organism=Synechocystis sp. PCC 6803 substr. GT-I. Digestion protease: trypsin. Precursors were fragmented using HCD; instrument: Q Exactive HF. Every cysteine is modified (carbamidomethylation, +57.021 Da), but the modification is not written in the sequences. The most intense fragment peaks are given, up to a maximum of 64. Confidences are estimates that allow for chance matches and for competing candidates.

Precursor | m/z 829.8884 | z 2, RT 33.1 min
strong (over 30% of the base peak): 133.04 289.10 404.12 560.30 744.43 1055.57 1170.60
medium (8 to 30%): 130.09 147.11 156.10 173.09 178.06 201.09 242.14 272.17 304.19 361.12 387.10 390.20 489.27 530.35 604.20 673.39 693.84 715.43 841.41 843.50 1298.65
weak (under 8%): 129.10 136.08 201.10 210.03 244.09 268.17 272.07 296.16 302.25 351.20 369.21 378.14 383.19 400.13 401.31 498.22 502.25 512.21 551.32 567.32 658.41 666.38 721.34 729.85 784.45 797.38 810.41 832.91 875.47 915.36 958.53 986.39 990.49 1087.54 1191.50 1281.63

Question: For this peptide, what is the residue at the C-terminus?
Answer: Lysine, i.e. K.

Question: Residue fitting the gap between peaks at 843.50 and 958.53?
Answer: Spacing 115.03 -> aspartate (D), residue mass 115.03.

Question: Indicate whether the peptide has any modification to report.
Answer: Modifications to report: none.

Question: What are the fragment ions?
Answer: {"147.11": "y1", "390.20": "y3", "489.27": "y4", "560.30": "y5", "673.39": "y6", "744.43": "y7", "843.50": "y8", "958.53": "y9", "1055.57": "y10", "1170.60": "y11", "1298.65": "y12", "729.85": "y13++", "201.09": "b2", "361.12": "b3", "604.20": "b5", "915.36": "b8", "986.39": "b9", "129.10": "y1-H2O", "130.09": "y1-NH3", "1281.63": "y12-NH3", "721.34": "y13-NH3++", "173.09": "a2", "244.09": "internal QD", "289.10": "internal CQ", "383.19": "internal PDVA", "404.12": "internal CQD", "567.32": "internal PDVAIA", "133.04": "imm C(cam)"}

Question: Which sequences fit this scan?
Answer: AECQDPDVAIAVNEK - very strong, 99%

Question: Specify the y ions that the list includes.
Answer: y1, y3, y4, y5, y6, y7, y8, y9, y10, y11, y12 and y13.